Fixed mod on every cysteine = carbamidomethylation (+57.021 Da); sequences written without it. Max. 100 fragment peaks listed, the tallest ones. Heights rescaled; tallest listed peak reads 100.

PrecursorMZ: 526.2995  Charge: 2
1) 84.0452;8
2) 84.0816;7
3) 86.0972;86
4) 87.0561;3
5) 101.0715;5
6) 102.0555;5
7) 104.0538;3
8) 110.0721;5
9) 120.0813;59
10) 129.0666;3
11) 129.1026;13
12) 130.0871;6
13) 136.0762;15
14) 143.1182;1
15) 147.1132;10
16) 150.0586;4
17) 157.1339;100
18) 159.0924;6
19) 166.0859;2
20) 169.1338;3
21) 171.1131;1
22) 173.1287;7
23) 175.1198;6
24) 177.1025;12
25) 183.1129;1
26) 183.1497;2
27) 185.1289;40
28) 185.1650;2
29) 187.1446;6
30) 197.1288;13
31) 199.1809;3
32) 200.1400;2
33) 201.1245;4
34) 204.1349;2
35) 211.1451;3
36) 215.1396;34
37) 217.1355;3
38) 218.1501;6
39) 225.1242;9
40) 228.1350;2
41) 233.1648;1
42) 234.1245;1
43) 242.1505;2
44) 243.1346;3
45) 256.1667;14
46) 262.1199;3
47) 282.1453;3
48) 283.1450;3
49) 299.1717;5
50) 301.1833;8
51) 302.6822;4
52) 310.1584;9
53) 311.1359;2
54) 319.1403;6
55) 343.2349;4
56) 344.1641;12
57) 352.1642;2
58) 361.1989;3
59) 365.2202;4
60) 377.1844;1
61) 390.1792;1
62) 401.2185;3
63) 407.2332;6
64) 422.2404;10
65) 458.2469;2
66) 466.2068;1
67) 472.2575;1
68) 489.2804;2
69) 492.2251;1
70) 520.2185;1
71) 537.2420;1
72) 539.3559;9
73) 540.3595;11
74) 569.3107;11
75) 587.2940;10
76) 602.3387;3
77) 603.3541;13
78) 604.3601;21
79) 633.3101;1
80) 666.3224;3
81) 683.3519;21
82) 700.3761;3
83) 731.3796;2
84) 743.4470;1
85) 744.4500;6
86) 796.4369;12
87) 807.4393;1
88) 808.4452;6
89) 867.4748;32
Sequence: AIAINFGFAK
Posterior probability: 99%
Modified residues: none
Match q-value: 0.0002
Species: Sordaria macrospora
Residues the ladder does not order: A1-I2
Matched peaks:
imm. K-NH3	84.0816
imm. L/I	86.0972
imm. N	87.0561
imm. F	120.0813
y1-H2O	129.1026
y1-NH3	130.0871
y1	147.1132
a2	157.1339
b2	185.1289
y2-H2O	200.1400
y2-NH3	201.1245
y2	218.1501
IN internal	228.1350
NF-CO internal	234.1245
b3	256.1667
NF internal	262.1199
AIN internal	299.1717
NFG internal	319.1403
FGF internal	352.1642
y3	365.2202
y4	422.2404
NFGF internal	466.2068
y5	569.3107
y6-NH3	666.3224
y6	683.3519
y7	796.4369
y8	867.4748

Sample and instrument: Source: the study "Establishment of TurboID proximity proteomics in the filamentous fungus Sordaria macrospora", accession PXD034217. The biological source of the sample is Sordaria macrospora. Conditions of this sample: material: mycelium; medium: Sordaria Westergaard's medium with 50 nM biotin and 40 mg/L arginine; time: 4 days growth; treatment: biotin boost 10 µM, 30 min; extract: biotin affinity purification (Strep-Tactin). Proteins were cut into peptides with trypsin. The instrument was Q Exactive HF. Fragment peaks have been charge-reduced to 1+ wherever their charge could be determined.